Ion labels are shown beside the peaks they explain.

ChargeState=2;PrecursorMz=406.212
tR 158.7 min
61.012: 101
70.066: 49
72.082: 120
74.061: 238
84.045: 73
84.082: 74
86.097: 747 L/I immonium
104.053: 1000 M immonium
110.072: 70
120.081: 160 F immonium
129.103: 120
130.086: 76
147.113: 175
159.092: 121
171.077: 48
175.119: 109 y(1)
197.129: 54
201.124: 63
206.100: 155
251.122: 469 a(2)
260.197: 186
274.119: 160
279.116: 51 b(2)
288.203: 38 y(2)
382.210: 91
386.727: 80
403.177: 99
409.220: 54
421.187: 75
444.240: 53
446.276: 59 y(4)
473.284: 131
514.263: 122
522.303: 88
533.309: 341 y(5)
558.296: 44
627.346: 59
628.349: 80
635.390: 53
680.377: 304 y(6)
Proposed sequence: MFSSALR (confidence 98%)
Mods: none | Monoisotopic mass: 810.4058 Da | Intensity explained: 53% | Backbone bonds with an ion: 5 of 6 | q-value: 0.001 | Precursor neutral mass: 810.409 Da | Stretches of unproven order: S4-A5

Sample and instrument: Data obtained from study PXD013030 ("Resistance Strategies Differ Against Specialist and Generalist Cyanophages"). Conditions of this sample: organism: Synechococcus; treatment: cyanophage infection. Digest: trypsin. Instrument: Q Exactive (fragmentation by HCD).